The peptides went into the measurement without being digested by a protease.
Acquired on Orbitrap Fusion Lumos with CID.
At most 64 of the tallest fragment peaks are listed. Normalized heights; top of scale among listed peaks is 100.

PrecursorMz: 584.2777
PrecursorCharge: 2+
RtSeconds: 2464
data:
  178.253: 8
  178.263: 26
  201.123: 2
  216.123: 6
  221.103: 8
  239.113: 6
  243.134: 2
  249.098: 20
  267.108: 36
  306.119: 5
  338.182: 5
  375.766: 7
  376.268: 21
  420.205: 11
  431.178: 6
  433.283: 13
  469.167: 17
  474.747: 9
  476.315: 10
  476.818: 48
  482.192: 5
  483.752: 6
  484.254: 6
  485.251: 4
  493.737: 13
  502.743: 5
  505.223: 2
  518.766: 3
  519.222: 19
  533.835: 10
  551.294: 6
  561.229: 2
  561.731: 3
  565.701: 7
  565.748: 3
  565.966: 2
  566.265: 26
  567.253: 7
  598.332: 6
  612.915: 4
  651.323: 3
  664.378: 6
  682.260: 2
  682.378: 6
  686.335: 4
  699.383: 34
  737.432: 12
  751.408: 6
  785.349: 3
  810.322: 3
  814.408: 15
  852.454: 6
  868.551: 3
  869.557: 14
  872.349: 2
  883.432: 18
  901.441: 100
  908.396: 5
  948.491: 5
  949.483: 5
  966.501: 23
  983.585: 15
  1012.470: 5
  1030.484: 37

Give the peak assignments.
239.113: a2, 249.098: b2-H2O, 267.108: b2, 420.205: b7^2+, 469.167: b4, 485.251: y3, 493.737: b8^2+, 598.332: y4, 699.383: y5, 814.408: y6, 883.432: y7-H2O, 901.441: y7, 1012.470: y8-H2O, 1030.484: y8

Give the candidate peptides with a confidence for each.
HESDTLRFY
Conf.: 0.99
Probable co-eluting peptide: TVNTSLNVYR (2+), giving 201.123: b2, 338.182: y2, 551.294: y4, 664.378: y5, 751.408: y6, 852.454: y7, 966.501: y8